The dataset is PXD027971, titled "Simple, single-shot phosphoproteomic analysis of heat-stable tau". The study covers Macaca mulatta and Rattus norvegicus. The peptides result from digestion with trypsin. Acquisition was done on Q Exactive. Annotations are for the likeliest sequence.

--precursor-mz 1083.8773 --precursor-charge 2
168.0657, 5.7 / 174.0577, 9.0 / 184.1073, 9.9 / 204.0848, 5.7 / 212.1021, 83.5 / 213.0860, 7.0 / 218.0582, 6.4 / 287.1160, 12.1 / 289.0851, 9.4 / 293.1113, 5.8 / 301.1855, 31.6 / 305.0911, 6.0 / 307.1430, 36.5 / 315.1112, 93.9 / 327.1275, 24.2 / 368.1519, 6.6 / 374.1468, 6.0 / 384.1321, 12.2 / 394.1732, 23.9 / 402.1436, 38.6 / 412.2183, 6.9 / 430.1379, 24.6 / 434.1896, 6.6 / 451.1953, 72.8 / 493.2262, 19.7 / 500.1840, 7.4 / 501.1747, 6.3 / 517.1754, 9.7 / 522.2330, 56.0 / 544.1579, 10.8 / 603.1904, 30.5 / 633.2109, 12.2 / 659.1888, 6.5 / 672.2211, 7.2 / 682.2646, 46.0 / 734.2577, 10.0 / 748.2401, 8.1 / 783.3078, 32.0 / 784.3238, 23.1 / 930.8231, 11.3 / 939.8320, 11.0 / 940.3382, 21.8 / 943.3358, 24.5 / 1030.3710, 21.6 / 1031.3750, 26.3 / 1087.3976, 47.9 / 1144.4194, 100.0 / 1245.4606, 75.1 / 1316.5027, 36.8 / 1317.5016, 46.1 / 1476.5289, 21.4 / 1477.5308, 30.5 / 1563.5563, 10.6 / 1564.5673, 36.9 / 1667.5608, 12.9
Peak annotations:
- y2 +C(+57.02)K, 307.1430
- y3 +S, 394.1732
- y4 +G, 451.1953
- y5 +A, 522.2330
- y6 +C(+57.02), 682.2646
- y7 +T, 783.3078
- y8 +C(+57.02), 943.3358
- y9 +S, 1030.3710
- y10 +G, 1087.3976
- y11 +G, 1144.4194
- int. GSC(+57.02), 305.0911
- int. DPN, 327.1275
- y9 M+1, 1031.3750
Match: M(+15.99)DPNC(+57.02)SC(+57.02)AAGGSC(+57.02)TC(+57.02)AGSC(+57.02)K (confidence 0.99)
Modifications: oxidation on M1, carbamidomethylation on C5, carbamidomethylation on C7, carbamidomethylation on C13, carbamidomethylation on C15 and carbamidomethylation on C19
Elemental formula: C77H127N27O34S6
Theoretical neutral mass: 2165.7363 Da
Precursor mass error: +1.7 ppm
Bonds covered: 10 of 19
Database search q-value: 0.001
Neutral mass: 2165.740 Da